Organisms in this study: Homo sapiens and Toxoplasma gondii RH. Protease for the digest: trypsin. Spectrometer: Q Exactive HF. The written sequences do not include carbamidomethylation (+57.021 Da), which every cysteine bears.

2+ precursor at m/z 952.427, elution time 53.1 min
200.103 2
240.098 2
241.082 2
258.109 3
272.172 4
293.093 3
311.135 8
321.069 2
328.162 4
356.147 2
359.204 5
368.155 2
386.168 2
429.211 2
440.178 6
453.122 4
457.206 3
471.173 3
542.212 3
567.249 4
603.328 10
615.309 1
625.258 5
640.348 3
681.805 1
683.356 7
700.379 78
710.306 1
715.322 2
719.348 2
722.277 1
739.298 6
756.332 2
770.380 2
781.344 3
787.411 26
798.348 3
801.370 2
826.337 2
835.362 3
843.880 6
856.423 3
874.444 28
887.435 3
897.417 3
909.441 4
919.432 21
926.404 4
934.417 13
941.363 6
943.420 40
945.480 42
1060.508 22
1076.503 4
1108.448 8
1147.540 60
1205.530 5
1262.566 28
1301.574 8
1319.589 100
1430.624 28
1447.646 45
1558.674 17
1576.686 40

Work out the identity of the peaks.
272.17: y2 +PR; 359.20: y3 +S; 603.33: y5 +PF; 700.38: y6 +P; 787.41: y7 +S; 874.44: y8 +S; 945.48: y9 +A; 1060.51: y10 +D; 1147.54: y11 +S; 1262.57: y12 +D; 1319.59: y13 +G; 1447.65: y14 +Q; 1576.69: y15 +E; 200.10: b2 +QA; 328.16: b3 +Q; 457.21: b4 +E; 683.36: y6-NH3; 770.38: y7-NH3; 1301.57: y13-H2O; 1430.62: y14-NH3; 715.32: y14-H2O++; 1558.67: y15-H2O; 843.88: y16-H2O++; 311.14: b3-NH3; 440.18: b4-NH3; 567.25: b5-H2O; 625.26: b6-NH3; 739.30: b7-H2O; 826.34: b8-H2O; 941.36: b9-H2O; 429.21: a4; 943.42: p-H2O++; 240.10: internal-QE-H2O; 258.11: internal-QE; 368.16: internal-QEQ-H2O; 386.17: internal-QEQ

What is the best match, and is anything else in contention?
* QAQEQGDSDASSPPFSPR | 0.99

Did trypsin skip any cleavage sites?
Zero missed sites.

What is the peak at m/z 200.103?
mz=200.103; ion=b2; description=the first 2 residues (QA), charge 1+